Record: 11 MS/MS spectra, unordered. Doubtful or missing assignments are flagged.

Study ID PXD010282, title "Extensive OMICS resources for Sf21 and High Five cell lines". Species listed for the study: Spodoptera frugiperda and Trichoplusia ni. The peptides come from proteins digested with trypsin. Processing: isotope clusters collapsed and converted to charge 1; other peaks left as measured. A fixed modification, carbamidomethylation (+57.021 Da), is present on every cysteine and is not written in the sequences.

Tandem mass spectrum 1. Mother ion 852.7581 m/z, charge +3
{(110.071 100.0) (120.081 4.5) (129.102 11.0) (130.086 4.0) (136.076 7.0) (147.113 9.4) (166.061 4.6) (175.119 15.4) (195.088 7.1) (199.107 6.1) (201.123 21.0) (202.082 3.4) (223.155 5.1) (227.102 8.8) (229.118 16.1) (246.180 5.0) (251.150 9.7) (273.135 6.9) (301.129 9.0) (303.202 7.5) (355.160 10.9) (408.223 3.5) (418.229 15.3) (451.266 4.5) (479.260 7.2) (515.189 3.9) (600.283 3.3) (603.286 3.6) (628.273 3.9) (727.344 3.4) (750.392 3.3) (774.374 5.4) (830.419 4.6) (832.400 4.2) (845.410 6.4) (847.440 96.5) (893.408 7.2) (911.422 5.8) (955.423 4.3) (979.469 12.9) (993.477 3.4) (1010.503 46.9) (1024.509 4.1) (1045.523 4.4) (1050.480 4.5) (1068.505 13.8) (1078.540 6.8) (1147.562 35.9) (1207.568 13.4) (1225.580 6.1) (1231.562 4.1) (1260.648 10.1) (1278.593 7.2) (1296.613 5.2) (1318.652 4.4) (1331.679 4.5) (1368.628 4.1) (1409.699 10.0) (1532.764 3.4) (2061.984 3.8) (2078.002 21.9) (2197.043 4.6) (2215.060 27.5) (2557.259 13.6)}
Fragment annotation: 175.12 = y1, 750.39 = y6, 847.44 = y7, 1010.50 = y8, 1147.56 = y9, 1260.65 = y10, 1331.68 = y11, 1532.76 = y13, 2078.00 = y19, 2215.06 = y20, 229.12 = b2, 479.26 = b4, 911.42 = b9, 1024.51 = b10, 1225.58 = b12, 1296.61 = b13, 1409.70 = b14, 830.42 = y7-NH3, 993.48 = y8-NH3, 2197.04 = y20-H2O, 893.41 = b9-H2O, 1207.57 = b12-H2O, 201.12 = a2, 451.27 = a4, 195.09 = internal HG, 202.08 = internal SN, 223.16 = internal IH-CO, 251.15 = internal IH, 273.14 = internal HY-CO, 301.13 = internal HY, 110.07 = Imm-H, 120.08 = Imm-F, 136.08 = Imm-Y
Ranked matches:
1. DIIHGSNSSLNSALHYPNNFTVR (99%)
Chemical formula: C111H170N34O36; Neutral mass: 2555.252 Da; Residues whose order the peaks leave open: D1-I2, G5-S9, N11-S12, N18-V22

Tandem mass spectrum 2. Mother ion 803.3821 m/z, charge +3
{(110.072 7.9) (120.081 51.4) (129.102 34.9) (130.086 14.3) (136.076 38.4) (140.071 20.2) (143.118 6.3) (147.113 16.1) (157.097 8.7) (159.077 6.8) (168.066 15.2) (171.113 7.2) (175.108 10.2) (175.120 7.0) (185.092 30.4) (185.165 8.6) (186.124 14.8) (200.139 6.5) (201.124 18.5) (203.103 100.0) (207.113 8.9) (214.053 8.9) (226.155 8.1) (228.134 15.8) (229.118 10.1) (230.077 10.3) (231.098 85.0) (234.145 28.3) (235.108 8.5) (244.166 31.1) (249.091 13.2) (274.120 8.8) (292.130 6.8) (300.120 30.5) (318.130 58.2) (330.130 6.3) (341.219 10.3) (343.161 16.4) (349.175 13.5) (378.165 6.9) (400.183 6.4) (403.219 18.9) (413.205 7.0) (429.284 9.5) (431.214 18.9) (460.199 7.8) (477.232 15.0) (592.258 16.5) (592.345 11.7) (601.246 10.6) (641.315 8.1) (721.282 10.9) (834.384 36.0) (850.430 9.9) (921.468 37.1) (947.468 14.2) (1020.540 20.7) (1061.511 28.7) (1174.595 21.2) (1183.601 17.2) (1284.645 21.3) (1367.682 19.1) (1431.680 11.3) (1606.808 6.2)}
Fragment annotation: 147.11 = y1, 244.17 = y2, 429.28 = y4, 592.35 = y5, 850.43 = y7, 921.47 = y8, 1020.54 = y9, 1183.60 = y10, 1284.65 = y11, 1431.68 = y12, 231.10 = b2, 378.17 = b3, 129.10 = y1-H2O, 130.09 = y1-NH3, 226.16 = y2-H2O, 1367.68 = y12-CH4SO, 203.10 = a2, 143.12 = internal GL-CO, 171.11 = internal GL, 186.12 = internal GK, 200.14 = internal LN-CO, 201.12 = internal DI-CO, 207.11 = internal FS-CO, 228.13 = internal LN, 229.12 = internal DI, 230.08 = internal ND, 235.11 = internal FS, 249.09 = internal M(ox)T, 274.12 = internal FSG-H2O, 292.13 = internal FSG, 330.13 = internal AEE, 343.16 = internal LND, 400.18 = internal GLND, 120.08 = Imm-F, 136.08 = Imm-Y
Ranked matches:
1. TEFSGLNDIM(ox)TYVAEEYGKPK (99%)
Chemical formula: C107H162N24O37S; Neutral mass: 2407.124 Da; Residues whose order the peaks leave open: T1-E2, S4-I9, G18-K19

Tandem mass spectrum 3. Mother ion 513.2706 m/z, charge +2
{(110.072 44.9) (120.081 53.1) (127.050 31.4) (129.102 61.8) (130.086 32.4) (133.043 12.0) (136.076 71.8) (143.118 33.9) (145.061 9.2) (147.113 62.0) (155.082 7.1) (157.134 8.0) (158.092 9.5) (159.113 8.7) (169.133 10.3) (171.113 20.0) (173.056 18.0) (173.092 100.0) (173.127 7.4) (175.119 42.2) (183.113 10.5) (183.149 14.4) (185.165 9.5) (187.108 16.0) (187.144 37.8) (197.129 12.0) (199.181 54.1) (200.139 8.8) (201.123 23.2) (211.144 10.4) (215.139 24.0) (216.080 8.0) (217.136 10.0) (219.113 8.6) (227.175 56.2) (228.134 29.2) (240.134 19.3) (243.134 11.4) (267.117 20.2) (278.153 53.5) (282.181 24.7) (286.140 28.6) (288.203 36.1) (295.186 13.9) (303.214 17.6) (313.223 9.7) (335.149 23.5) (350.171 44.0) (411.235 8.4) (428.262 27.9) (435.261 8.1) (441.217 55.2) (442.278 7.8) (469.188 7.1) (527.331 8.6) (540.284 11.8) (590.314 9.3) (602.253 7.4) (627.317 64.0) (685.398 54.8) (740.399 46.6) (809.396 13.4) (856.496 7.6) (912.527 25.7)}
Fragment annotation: 147.11 = y1, 278.15 = y2, 441.22 = y3, 540.28 = y4, 627.32 = y5, 740.40 = y6, 173.06 = b2, 286.14 = b3, 129.10 = y1-H2O, 130.09 = y1-NH3, 145.06 = a2, 350.17 = internal SVY, 136.08 = Imm-Y
Ranked matches:
1. GDIISVYMK (99%)
Chemical formula: C46H76N10O14S; Neutral mass: 1024.527 Da; Residues whose order the peaks leave open: G1-D2

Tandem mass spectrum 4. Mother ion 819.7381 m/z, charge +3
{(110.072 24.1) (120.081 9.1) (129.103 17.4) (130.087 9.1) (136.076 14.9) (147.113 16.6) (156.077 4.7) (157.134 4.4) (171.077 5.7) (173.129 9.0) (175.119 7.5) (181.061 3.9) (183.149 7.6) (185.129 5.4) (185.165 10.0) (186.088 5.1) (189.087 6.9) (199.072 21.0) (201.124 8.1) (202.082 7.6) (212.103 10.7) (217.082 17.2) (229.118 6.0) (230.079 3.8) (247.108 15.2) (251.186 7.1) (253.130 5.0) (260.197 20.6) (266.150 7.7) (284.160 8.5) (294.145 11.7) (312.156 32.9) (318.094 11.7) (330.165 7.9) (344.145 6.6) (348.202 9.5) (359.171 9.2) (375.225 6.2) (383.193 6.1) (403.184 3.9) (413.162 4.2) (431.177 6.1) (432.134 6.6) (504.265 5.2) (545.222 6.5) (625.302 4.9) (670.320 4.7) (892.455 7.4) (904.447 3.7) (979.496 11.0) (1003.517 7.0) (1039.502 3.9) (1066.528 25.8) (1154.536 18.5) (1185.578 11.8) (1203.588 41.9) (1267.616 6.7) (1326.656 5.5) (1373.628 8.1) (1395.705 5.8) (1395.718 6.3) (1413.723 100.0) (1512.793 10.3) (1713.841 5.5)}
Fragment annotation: 147.11 = y1, 260.20 = y2, 375.23 = y3, 504.27 = y4, 892.46 = y8, 979.50 = y9, 1066.53 = y10, 1203.59 = y11, 1413.72 = y13, 1512.79 = y14, 217.08 = b2, 330.17 = b3, 129.10 = y1-H2O, 130.09 = y1-NH3, 1185.58 = y11-H2O, 1395.71 = y13-H2O, 199.07 = b2-H2O, 312.16 = b3-H2O, 383.19 = b4-H2O, 189.09 = a2, 157.13 = internal IA-CO, 173.13 = internal SI-CO, 185.13 = internal IA, 186.09 = internal AN, 201.12 = internal SI, 202.08 = internal NS, 229.12 = internal DL, 318.09 = internal SDD, 344.15 = internal DDL, 348.20 = internal PIH, 431.18 = internal SDDL, 432.13 = internal NSDD, 110.07 = Imm-H
Ranked matches:
1. ESIANSDDLVPIHSSSTSIEDLK (99%)
Chemical formula: C103H169N27O42; Neutral mass: 2456.192 Da; Residues whose order the peaks leave open: E1-S2, A4-L9, P11-I12, S16-I19

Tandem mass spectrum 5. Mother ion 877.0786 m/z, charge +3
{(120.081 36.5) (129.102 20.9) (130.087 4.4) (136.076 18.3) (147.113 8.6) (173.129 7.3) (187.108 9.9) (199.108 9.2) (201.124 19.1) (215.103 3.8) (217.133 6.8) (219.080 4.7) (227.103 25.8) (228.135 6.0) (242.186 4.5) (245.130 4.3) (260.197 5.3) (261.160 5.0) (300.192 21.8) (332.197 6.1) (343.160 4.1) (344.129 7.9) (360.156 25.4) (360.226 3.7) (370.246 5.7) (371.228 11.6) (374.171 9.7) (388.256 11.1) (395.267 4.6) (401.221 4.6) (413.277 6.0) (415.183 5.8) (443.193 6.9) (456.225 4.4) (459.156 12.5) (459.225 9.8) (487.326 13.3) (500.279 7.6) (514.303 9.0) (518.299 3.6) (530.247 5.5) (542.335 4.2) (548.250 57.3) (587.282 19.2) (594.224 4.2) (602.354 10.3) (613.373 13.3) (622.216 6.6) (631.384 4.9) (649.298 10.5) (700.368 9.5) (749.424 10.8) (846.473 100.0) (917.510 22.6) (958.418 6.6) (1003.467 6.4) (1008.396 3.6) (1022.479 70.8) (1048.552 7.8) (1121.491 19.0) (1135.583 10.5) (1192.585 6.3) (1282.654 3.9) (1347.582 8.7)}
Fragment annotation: 147.11 = y1, 260.20 = y2, 388.26 = y3, 487.33 = y4, 602.35 = y5, 749.42 = y6, 846.47 = y7, 917.51 = y8, 1048.55 = y9, 1135.58 = y10, 1282.65 = y11, 242.19 = b2, 371.23 = b3, 500.28 = b4, 958.42 = b8, 1121.49 = b9, 1347.58 = b11, 129.10 = y1-H2O, 130.09 = y1-NH3, 370.25 = y3-H2O, 343.16 = internal DVQ, 344.13 = internal PMD, 360.16 = internal PFD, 374.17 = internal PEF, 459.16 = internal PMDD, 459.23 = internal PFDV, 587.28 = internal PFDVQ, 622.22 = internal PMDDY, 700.37 = internal PFDVQI, 120.08 = Imm-F, 136.08 = Imm-Y
Ranked matches:
1. IKEEPMDDYPEFSMAPFDVQIK (99%)
Chemical formula: C119H177N25O38S2; Organism: Spodoptera frugiperda; Neutral mass: 2628.214 Da; Residues whose order the peaks leave open: I1-K2, P5-D8, P10-E11

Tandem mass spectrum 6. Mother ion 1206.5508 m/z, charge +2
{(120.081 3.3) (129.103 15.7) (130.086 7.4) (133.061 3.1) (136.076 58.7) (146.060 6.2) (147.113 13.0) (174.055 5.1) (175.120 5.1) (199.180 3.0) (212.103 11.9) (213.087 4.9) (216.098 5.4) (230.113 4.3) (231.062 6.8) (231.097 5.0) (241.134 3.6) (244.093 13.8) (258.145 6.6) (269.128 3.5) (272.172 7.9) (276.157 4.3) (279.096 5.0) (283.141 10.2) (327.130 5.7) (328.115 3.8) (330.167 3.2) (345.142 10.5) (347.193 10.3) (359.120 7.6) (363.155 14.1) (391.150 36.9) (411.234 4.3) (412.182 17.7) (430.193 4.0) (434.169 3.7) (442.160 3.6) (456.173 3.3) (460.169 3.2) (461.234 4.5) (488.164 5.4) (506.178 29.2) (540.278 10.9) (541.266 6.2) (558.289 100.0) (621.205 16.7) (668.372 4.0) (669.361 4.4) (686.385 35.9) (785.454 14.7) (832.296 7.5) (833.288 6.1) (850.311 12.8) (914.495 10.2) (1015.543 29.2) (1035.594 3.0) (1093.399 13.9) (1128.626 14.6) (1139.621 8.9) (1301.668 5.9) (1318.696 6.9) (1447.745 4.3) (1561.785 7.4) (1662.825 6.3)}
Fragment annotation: -
Ranked matches: none found
Neutral mass: 2411.087 Da

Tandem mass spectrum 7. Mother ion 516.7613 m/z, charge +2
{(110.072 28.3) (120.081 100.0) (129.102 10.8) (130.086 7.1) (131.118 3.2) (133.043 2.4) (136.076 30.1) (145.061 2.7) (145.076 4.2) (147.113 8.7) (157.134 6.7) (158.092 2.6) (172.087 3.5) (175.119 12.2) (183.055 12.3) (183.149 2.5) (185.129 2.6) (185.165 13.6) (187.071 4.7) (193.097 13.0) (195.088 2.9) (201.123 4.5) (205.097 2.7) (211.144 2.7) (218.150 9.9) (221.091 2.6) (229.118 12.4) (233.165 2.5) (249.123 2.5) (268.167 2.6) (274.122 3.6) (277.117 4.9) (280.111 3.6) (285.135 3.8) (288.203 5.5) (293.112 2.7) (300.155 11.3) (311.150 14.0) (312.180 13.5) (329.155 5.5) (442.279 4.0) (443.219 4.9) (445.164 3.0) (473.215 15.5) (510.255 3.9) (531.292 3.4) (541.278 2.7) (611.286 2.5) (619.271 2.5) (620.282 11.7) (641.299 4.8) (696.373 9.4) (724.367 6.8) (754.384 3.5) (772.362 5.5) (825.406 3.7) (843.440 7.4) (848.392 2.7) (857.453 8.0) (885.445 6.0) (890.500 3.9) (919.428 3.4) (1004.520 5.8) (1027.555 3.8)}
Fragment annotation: 175.12 = y1, 620.28 = y5, 919.43 = y8, 229.12 = b2, 300.16 = b3, 158.09 = y1-NH3, 201.12 = a2
Ranked matches:
1. LDAIMEANR (70%)
Neutral mass: 1031.508 Da

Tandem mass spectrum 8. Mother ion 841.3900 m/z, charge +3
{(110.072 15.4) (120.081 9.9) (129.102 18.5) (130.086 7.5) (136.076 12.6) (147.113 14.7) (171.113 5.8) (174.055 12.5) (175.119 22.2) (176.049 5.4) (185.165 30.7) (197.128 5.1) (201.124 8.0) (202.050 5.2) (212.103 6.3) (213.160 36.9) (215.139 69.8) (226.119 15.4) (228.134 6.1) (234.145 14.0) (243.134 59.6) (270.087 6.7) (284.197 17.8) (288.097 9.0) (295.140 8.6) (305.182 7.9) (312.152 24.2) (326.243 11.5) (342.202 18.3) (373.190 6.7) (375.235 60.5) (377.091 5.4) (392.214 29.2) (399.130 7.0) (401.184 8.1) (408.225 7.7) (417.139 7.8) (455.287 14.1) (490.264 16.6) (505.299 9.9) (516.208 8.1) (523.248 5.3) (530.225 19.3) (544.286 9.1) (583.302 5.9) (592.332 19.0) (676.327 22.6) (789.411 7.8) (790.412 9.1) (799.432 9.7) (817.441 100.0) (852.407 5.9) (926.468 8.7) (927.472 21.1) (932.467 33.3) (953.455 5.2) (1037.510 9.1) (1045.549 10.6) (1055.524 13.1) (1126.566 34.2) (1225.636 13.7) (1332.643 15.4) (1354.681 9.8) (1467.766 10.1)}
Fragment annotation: -
Ranked matches: no peptide assigned
Neutral mass: 2521.148 Da

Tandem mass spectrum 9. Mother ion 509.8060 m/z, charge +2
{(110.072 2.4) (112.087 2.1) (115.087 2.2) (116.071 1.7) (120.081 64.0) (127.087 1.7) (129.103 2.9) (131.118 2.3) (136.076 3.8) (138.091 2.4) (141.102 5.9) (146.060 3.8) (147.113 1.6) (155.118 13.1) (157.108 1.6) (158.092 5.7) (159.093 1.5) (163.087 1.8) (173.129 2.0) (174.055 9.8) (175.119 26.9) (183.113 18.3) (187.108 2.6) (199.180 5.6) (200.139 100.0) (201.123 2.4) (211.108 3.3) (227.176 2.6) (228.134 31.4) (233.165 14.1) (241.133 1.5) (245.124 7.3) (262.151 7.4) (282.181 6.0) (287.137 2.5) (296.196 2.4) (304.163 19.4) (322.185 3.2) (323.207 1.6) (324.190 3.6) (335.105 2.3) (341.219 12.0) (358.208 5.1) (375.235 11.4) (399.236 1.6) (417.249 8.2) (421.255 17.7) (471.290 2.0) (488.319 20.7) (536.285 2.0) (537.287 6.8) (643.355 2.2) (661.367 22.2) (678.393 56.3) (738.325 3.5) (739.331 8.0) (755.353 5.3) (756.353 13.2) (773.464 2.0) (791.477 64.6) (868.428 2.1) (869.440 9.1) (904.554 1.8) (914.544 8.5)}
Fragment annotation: -
Ranked matches: unassigned
Neutral mass: 1017.597 Da

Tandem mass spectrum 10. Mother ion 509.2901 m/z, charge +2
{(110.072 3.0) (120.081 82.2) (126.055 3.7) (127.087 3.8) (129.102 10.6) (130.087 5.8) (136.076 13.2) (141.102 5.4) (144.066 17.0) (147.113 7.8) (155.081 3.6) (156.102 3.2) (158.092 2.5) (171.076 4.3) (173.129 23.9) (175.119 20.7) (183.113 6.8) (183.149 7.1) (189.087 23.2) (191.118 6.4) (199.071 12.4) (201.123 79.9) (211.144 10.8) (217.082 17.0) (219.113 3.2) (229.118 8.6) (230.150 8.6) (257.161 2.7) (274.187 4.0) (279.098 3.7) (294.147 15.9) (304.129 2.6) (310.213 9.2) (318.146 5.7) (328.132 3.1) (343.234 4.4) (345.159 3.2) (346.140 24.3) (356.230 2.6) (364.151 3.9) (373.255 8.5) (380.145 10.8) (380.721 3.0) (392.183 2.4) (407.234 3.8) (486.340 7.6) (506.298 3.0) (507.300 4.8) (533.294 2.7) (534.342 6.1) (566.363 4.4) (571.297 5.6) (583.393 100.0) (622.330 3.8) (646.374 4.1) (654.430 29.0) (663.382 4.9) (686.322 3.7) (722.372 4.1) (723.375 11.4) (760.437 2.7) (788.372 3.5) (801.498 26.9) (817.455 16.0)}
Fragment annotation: 175.12 = y1, 274.19 = y2, 373.26 = y3, 486.34 = y4, 583.39 = y5, 654.43 = y6, 801.50 = y7, 217.08 = b2, 364.15 = b3, 158.09 = y1-NH3, 257.16 = y2-NH3, 356.23 = y3-NH3, 566.36 = y5-NH3, 199.07 = b2-H2O, 346.14 = b3-H2O, 189.09 = a2, 183.15 = internal PL-CO, 191.12 = internal FA-CO, 211.14 = internal PL, 219.11 = internal FA, 310.21 = internal PLV, 120.08 = Imm-F
Ranked matches:
1. DTFAPLVVR (99%)
Chemical formula: C47H76N12O13; Neutral mass: 1016.566 Da; Residues whose order the peaks leave open: D1-T2

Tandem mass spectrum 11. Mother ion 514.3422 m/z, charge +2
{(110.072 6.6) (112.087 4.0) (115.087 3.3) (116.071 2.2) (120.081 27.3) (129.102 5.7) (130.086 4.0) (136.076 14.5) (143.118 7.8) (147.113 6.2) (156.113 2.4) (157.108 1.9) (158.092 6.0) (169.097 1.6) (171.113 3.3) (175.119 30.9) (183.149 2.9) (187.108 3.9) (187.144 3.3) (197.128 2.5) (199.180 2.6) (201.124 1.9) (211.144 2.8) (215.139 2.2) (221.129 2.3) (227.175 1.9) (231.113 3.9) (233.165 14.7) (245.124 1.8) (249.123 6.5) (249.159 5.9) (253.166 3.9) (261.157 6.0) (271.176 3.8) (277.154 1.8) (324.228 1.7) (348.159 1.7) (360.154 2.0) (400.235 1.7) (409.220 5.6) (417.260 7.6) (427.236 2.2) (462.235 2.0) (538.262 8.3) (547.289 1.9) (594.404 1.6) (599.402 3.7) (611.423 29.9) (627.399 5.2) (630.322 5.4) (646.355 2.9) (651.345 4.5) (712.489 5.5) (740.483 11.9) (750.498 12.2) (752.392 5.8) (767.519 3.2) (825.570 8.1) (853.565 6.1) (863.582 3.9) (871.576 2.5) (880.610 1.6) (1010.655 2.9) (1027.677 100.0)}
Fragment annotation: -
Ranked matches: unassigned
Neutral mass: 1026.670 Da